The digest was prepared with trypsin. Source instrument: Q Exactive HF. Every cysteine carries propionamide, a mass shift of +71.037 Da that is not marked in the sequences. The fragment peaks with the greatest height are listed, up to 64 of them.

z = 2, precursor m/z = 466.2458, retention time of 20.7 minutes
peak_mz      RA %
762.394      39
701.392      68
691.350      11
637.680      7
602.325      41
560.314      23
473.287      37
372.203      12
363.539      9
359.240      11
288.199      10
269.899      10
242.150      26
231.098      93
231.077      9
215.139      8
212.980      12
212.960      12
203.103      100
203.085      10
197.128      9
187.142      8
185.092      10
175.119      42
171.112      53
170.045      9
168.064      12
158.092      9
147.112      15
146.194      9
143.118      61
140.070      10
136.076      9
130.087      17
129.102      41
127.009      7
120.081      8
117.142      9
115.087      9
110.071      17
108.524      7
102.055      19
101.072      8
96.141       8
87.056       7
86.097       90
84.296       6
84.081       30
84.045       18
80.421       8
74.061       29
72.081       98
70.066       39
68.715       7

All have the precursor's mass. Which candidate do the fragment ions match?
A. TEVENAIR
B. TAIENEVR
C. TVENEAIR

A. Tally of matched b and y ions: 7 for A, 1 for B and 4 for C.

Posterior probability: 0.99
Annotated peaks: {"a2+": 203.103, "Imm-V": 72.081, "b2+": 231.098, "Imm-L/I": 86.097, "y6+": 701.392, "y1+": 175.119, "y5+": 602.325, "y4+": 473.287, "a1+": 74.061, "Imm-E": 102.055, "Imm-E-H2O": 84.045, "y3+": 359.240, "y2+": 288.199, "y1-NH3+": 158.092, "Imm-N": 87.056}